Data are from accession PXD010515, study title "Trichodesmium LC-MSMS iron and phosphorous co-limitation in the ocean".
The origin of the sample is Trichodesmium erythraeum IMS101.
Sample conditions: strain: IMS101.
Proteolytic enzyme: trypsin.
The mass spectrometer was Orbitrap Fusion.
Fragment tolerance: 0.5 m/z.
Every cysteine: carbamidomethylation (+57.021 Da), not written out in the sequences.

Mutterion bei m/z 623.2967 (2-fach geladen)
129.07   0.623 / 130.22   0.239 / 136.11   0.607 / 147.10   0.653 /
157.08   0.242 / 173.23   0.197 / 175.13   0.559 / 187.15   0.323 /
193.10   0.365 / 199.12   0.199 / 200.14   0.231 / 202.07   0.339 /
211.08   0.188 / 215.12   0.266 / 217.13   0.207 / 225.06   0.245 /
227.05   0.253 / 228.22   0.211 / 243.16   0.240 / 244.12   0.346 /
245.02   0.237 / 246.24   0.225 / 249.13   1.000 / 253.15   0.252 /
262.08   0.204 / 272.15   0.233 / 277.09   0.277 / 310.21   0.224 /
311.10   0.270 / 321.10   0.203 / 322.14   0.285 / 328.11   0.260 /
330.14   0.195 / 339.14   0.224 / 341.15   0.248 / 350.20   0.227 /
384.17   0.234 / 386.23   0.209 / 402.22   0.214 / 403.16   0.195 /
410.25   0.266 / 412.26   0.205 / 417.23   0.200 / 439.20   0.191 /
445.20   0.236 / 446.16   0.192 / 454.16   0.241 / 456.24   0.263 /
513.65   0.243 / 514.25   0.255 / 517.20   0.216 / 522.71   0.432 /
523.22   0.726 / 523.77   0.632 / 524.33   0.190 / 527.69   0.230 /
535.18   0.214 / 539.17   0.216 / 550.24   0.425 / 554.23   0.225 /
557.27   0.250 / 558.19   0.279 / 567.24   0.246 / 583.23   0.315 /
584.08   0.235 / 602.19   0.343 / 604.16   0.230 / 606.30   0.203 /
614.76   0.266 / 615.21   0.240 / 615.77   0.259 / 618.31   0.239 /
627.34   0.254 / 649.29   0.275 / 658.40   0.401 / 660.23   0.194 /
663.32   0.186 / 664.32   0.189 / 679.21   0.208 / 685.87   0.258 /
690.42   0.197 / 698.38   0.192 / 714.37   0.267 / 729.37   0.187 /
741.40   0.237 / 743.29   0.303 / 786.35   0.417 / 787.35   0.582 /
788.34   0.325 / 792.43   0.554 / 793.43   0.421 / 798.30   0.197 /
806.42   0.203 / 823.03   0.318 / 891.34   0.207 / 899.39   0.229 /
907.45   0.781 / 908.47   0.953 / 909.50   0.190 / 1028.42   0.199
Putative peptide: SNHDEIFLDR (99%)
Mods: none
Calculated monoisotopic mass: 1244.5786 Da
Share of listed intensity explained: 19%
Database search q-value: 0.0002
Protein: Uncharacterized protein (Tery_3997, Q10XK4)
Protein positions: 230-239
Taxon: Trichodesmium erythraeum
What each peak is:
175.13,y1
550.24,y4
663.32,y5
792.43,y6
907.45,y7
523.22,y8^2
202.07,b2
339.14,b3
454.16,b4
583.23,b5
157.08,y1-H2O
272.15,y2-H2O
386.23,y3-NH3
321.10,b3-H2O
322.14,b3-NH3
311.10,a3